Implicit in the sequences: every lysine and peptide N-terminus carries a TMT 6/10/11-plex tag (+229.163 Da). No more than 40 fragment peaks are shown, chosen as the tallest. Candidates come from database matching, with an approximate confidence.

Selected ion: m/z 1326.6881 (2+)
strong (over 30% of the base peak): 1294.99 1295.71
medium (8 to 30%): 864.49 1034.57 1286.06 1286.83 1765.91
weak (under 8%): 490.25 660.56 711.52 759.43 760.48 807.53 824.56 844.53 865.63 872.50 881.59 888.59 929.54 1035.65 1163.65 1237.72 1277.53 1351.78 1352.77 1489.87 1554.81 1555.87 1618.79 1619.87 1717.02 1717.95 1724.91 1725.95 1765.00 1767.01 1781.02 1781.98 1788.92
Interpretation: GIGMGNIGPAGM[Oxidation]GMEGIGFGINK
Match probability: 0.95
Not ruled out: GIGMGNIGPAGMGM[Oxidation]EGIGFGINK (confidence 0.05)
PTMs: oxidation on M12
Elemental formula: C109[13C]8H192N28[15N]2O33S3
Error: -0.9 ppm
Explained intensity: 33%
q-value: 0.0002
From protein: Heterogeneous nuclear ribonucleoprotein M (HNRNPM, P52272)
Position in protein: 323-345
Taxon: Homo sapiens
Observed mass: 2651.362 Da
Order taken from the database: G1-N6, P9-A10, G11-M12, G13-M14, G16-I17, G20-I21, N22-K23
Fragment ions, assuming the first: 490.25 (y2), 660.56 (y4), 759.43 (b6), 760.48 (b6 13C), 807.53 (y5), 844.53 (a7), 864.49 (y6), 865.63 (y6 13C), 872.50 (b7), 929.54 (b8), 1034.57 (y8), 1035.65 (y8 13C), 1163.65 (y9), 1351.78 (y11), 1352.77 (y11 13C), 1489.87 (b14), 1555.87 (y13), 1618.79 (b15), 1619.87 (b15 13C), 1781.02 (y16), 1781.98 (y16 13C), 1788.92 (b17)

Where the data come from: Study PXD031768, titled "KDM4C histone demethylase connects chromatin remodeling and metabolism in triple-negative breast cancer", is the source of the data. Sample species: Homo sapiens. The sample: extract: KDM4C chromatin immunoprecipitation (RIME). Proteolysis was carried out with trypsin. Acquisition: CID on LTQ Orbitrap Velos. Expect fragment mass errors of up to 0.5 m/z.